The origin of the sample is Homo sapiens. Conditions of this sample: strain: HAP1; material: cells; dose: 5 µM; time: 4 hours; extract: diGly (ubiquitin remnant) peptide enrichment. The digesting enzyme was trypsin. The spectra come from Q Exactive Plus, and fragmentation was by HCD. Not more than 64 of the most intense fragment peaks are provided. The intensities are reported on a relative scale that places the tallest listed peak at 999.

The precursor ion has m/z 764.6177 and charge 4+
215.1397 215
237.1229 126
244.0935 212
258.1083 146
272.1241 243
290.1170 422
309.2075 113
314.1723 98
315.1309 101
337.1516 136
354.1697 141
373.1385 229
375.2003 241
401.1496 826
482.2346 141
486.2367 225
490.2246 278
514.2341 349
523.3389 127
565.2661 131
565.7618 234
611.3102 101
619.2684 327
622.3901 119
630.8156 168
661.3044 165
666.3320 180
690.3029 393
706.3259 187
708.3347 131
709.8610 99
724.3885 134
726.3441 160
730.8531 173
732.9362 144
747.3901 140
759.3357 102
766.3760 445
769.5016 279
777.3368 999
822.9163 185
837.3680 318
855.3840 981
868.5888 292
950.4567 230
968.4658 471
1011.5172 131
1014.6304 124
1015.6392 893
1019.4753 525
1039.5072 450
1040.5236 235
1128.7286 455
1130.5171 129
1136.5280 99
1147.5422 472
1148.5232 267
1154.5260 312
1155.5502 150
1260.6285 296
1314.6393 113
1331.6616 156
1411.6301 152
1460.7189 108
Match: EDVRPEEIADQELAEALQK[GG]SAEDAER (99%)
Mods: a diglycine remnant of ubiquitin on K19
Molecular formula: C125H203N37O52
Precursor error: +1.3 ppm
Bonds covered: 17 of 25
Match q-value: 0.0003
Source protein: Protein DDI1 homolog 2 (DDI2, Q5TDH0)
Measured neutral mass: 3054.442 Da
Order not fixed by the main ion series: E1-E6, Q11-E12, A24-R26
Labelled peaks: 244.0935 [DQ internal]; 258.1083 [QE internal]; 272.1241 [AEA internal]; 314.1723 [EIA internal]; 315.1309 [ADQ internal]; 373.1385 [DQE internal]; 375.2003 [y3]; 482.2346 [b4-H2O]; 490.2246 [y4]; 565.2661 [y9-H2O 2+]; 565.7618 [y9-NH3 2+]; 619.2684 [y5]; 630.8156 [y10 2+]; 666.3320 [y11 2+]; 690.3029 [y6]; 706.3259 [b12 2+]; 708.3347 [b6-H2O]; 726.3441 [b6]; 730.8531 [y12 2+]; 759.3357 [y7-H2O]; 766.3760 [y13 2+]; 777.3368 [y7]; 822.9163 [y14 2+]; 837.3680 [b7-H2O]; 855.3840 [b7]; 950.4567 [b8-H2O]; 968.4658 [b8]; 1011.5172 [a9]; 1019.4753 [y8]; 1039.5072 [b9]; 1130.5171 [y9-NH3]; 1136.5280 [b10-H2O]; 1147.5422 [y9]; 1154.5260 [b10]; 1260.6285 [y10]; 1314.6393 [y11-NH3]; 1331.6616 [y11]; 1411.6301 [b12]; 1460.7189 [y12]